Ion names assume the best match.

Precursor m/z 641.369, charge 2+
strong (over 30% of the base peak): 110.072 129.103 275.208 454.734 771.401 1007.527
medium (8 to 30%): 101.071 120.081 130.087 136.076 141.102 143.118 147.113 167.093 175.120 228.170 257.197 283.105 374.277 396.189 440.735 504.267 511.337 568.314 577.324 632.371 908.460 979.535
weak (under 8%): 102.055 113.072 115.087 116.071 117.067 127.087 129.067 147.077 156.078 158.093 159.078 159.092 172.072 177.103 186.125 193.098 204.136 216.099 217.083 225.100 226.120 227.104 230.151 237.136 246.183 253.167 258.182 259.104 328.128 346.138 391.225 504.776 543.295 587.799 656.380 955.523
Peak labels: 147.113 [y1 +K], 275.208 [y2 +K], 374.277 [y3 +V], 511.337 [y4 +H], 955.523 [y8], 543.295 [b4], 656.380 [b5 +I], 771.401 [b6 +D], 908.460 [b7 +H], 454.734 [b7²⁺], 1007.527 [b8 +V], 504.267 [b8²⁺], 568.314 [b9²⁺ +K], 129.103 [y1-H2O], 130.087 [y1-NH3], 257.197 [y2-H2O], 258.182 [y2-NH3], 143.118 [a1], 979.535 [a8], 217.083 [int(SE)], 228.170 [int(VK)], 237.136 [int(HV)], 102.055 [immonium E], 110.072 [immonium H]
Proposed peptide: (+57.02)-LRSEIDHVKK
Certainty: favoured, 65%
Observed mass: 1280.723 Da

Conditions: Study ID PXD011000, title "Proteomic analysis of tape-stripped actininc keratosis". Biological source: Homo sapiens. The protein sample was treated with trypsin for digestion. For these measurements the instrument was Q Exactive and fragmentation was done by HCD.